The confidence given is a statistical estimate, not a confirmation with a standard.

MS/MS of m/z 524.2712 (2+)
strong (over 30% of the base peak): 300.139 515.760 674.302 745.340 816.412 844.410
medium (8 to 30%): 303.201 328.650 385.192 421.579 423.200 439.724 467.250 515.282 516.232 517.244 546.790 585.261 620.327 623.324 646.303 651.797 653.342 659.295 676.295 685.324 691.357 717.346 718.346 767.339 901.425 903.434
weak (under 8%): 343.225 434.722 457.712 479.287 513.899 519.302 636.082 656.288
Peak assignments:
y3 +VGK	303.201
b5	385.192
b6 +M	516.232
b8 +TG	674.302
b9 +A	745.340
b10 +V	844.410
b11 +G	901.425
y6-17	515.282
b7-18^2	300.139
b8-18	656.288
b8-18^2	328.650
a8	646.303
a9	717.346
a10	816.412
p-17^2	515.760
Possible peptides: {"RGGGGMTGAVGK": "firm"}
PTMs: none | Calculated monoisotopic mass: 1046.5291 Da | Explained intensity: 63% | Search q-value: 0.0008 | Protein's organism: Cicer arietinum | Termini: one end was not made by the enzyme

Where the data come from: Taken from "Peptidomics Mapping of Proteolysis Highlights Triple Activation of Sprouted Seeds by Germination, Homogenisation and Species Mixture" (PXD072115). Endogenous peptides loaded on EvoTips; EvoSep One 30 samples-per-day method on a C18 Endurance column (15 cm), 44 min gradient; timsTOF Pro positive mode with TIMS and PASEF data-dependent acquisition, m/z 100-1700. MS/MS acquired on timsTOF Pro.